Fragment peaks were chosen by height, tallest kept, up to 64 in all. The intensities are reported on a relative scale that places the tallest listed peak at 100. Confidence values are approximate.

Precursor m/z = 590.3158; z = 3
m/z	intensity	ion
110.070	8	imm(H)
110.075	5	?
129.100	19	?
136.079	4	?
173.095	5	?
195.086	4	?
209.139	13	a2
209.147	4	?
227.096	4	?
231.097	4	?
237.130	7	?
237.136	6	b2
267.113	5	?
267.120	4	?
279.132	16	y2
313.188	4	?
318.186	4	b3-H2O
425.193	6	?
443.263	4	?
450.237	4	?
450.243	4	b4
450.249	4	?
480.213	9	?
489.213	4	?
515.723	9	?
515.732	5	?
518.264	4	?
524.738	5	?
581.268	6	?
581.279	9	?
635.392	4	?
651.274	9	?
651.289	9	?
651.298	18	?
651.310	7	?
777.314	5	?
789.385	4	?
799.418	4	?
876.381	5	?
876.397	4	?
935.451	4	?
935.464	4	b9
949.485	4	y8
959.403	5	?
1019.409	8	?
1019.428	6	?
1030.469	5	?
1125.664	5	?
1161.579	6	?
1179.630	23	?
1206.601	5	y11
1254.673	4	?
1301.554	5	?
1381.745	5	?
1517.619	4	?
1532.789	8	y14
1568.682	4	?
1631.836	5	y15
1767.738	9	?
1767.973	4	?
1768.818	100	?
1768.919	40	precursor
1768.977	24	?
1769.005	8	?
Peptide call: HVVNIGAEDLKEGKPY
Reliability: 90%
Modifications: none; Chemical formula: C79H125N21O25; Protein match: Plastin-2 (LCP1, P13796); Protein positions: 207-222; Order not fixed by the main ion series: V3-N4, G6-E8, L10-K14, P15-Y16

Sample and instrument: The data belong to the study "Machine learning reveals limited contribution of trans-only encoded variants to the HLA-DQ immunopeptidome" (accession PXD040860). The material is from Homo sapiens. Recorded for this sample: run type: fraction series; strain: IHW09084; material: HLA-homozygous B lymphoblastoid cells; medium: RPMI with 15% fetal bovine serum and sodium pyruvate; extract: HLA-DQ-bound peptides (SPVL3 antibody affinity eluate); fraction: RP-HPLC fraction 19. The spectra come from peptides that were not subjected to protease digestion. Data were collected on TripleTOF 5600.